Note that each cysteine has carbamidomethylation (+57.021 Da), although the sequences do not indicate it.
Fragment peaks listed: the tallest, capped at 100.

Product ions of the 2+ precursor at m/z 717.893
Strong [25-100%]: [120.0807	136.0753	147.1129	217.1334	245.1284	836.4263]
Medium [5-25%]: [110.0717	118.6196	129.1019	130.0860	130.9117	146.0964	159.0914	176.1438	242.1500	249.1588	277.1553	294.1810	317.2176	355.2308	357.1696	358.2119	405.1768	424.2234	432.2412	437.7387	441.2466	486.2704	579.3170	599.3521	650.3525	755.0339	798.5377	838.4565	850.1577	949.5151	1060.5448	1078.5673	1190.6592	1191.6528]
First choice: [Delta:H(2)C(2)]-AFIQLWAFDAVK 0.85; other 0.15
Modifications: an acetaldehyde adduct on the N-terminus; Intensity explained: 68%; Bonds covered: 9 of 11; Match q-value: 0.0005; Protein match: Protein AMBP (AMBP, P02760); Species: Homo sapiens; Measured neutral mass: 1433.771 Da
Fragment assignments:
  217.1334 a2
  245.1284 b2
  120.0807 imm(F)
  836.4263 y7
  147.1129 y1
  242.1500 internal-IQ
  358.2119 b3
  129.1019 y1-H2O
  486.2704 b4
  949.5151 y8
  130.0860 y1-NH3
  579.3170 y5
  650.3525 y6
  1191.6528 y10 isotope
  599.3521 b5
  317.2176 y3
  159.0914 imm(W)
  432.2412 y4
  355.2308 internal-IQL
  1060.5448 y9-NH3
  838.4565 b7-H2O
  1190.6592 y10
  405.1768 internal-AFDA

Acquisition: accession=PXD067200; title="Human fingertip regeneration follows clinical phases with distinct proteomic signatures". Organism of origin: Homo sapiens. Experimental condition: material: wound fluid; clinical group: fingertip amputation wound; treatment: silicone finger cap. The enzyme used for digestion was trypsin. The instrument was Q Exactive HF.